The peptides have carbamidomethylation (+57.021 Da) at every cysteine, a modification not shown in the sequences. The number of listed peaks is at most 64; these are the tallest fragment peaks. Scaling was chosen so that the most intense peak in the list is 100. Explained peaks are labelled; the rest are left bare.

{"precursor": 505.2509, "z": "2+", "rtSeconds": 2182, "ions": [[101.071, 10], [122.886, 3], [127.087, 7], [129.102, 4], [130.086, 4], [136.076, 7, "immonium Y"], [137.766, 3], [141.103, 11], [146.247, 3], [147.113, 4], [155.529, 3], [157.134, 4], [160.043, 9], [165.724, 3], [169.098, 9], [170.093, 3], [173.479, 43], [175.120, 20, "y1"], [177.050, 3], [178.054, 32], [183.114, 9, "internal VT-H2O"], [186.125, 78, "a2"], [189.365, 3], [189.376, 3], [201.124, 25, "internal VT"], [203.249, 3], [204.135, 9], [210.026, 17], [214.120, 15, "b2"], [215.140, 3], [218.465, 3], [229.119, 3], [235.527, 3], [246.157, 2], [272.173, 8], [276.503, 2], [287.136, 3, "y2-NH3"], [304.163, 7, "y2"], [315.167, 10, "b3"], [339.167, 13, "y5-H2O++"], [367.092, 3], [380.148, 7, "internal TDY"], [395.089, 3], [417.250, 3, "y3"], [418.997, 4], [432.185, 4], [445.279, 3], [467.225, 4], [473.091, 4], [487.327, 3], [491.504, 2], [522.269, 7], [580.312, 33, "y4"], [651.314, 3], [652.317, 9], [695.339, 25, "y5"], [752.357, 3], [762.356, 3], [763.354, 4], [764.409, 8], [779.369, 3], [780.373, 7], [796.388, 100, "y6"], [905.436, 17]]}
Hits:
1) NVTDYIER: 0.99
Molecular formula: C43H68N12O16
Monoisotopic mass: 1008.4876 Da
Cleavages seen: 6 of 7
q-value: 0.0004
From protein: Histone deacetylase family protein (DVU_2139, Q72A58)
Position in protein: 315-322
Stretches of unproven order: N1-V2

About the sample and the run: Sample: Nitratidesulfovibrio vulgaris str. Hildenborough. Cell pellets freeze-thaw lysed, deoxycholate, DTT/IAA, in-solution trypsin digestion, BSA spike, C18 ziptip desalting; nanoLC C18 120-min gradient, Orbitrap Fusion positive mode, CID MS2 in ion trap, label-free. Sample details: strain: Hildenborough DSM 644; material: whole cell pellet; treatment: no sulfamethoxazole; dose: 0 µM; medium: hydrogen, acetate, sulfate; time: day 31, late stationary phase; extract: tryptic digest of crude extract. The peptides result from digestion with trypsin. Spectra were recorded on Orbitrap Fusion using HCD fragmentation.